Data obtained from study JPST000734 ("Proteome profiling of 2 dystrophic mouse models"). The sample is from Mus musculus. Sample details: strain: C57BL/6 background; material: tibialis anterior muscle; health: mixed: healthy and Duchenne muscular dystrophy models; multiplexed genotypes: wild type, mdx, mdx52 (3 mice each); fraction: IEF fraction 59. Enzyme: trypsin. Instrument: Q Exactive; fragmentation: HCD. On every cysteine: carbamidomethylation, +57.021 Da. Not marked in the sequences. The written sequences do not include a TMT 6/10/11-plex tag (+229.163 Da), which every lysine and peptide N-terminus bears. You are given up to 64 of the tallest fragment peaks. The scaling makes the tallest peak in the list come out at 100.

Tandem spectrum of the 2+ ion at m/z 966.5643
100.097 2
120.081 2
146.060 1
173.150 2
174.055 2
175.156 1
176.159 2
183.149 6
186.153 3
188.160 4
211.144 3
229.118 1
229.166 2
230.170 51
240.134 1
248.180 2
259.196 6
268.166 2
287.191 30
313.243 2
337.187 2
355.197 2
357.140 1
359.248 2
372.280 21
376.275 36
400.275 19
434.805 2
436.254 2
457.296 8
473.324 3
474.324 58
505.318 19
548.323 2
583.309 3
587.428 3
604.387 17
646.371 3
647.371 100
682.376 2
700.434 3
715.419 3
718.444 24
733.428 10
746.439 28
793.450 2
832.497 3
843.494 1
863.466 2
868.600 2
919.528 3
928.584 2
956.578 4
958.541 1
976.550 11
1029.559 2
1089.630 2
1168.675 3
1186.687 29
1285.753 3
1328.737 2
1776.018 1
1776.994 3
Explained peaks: 647.371 -> b4+; 230.170 -> cleaved tag; 376.275 -> y1+; 287.191 -> b1+; 1186.687 -> y9+; 746.439 -> b5+; 718.444 -> a5+; 372.280 -> a2+; 400.275 -> b2+; 505.318 -> y2+; 604.387 -> y3+; 976.550 -> y7+; 733.428 -> y4+; 457.296 -> b3+; 183.149 -> int PI-CO; 259.196 -> a1+; 956.578 -> b7+; 1168.675 -> y9-H2O+; 583.309 -> int PIGSVE; 832.497 -> y5+; 715.419 -> y4-H2O+; 1285.753 -> y10+; 211.144 -> int PI; 919.528 -> y6+; 355.197 -> int PIGS; 268.166 -> int PIG; 1328.737 -> b11+; 928.584 -> a7+; 1089.630 -> y8+; 359.248 -> y1-NH3+; 229.118 -> int VE; 843.494 -> b6+; 958.541 -> y7-H2O+
Likeliest peptide: GIGW[Trp->Kynurenin]VPIGSVEVEK
How sure: 0.90
Also possible: -
Precursor mass error: +0.4 ppm
Explained intensity: 79%
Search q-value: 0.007
Protein: Nebulin (Neb, A0A571BF58)
Measured neutral mass: 1931.114 Da